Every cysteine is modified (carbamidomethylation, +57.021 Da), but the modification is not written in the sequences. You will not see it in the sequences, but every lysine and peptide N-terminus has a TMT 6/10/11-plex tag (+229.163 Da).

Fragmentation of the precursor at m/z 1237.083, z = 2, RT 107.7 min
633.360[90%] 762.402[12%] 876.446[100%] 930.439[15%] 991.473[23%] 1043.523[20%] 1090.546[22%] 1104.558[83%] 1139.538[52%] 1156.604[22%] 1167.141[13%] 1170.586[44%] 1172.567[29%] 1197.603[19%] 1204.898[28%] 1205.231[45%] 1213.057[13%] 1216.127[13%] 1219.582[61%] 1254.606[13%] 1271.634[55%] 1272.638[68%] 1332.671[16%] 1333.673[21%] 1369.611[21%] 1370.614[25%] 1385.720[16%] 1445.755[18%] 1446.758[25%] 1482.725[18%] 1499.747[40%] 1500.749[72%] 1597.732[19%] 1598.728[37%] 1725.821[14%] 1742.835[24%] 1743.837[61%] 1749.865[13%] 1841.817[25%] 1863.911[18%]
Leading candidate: DVSNS[Phospho]SELLDLDNEPCK
Reliability: unlikely, 35%
Not ruled out: DVS[Phospho]NSSELLDLDNEPCK [unlikely, 30%]; DVSNSS[Phospho]ELLDLDNEPCK [unlikely, 30%]
Precursor neutral mass: 2472.151 Da
Labelled peaks under the best match:
ion	m/z
y3	633.360
y4	762.402
y5	876.446
b7-H3PO4	930.439
y6	991.473
b8-H3PO4	1043.523
y7	1104.558
b9-H3PO4	1156.604
y8	1219.582
b10-H3PO4	1271.634
b10-H3PO4 M+1	1272.638
y9	1332.671
y9 M+1	1333.673
b10	1369.611
b10 M+1	1370.614
y10	1445.755
y10 M+1	1446.758
b12-H3PO4	1499.747
b12	1597.732
b12 M+1	1598.728
b14-H3PO4	1742.835

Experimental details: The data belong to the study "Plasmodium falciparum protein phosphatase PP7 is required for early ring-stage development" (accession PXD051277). Sample source (organism): Plasmodium falciparum 3D7. The digesting enzyme was trypsin. Acquisition: CID on Orbitrap Eclipse.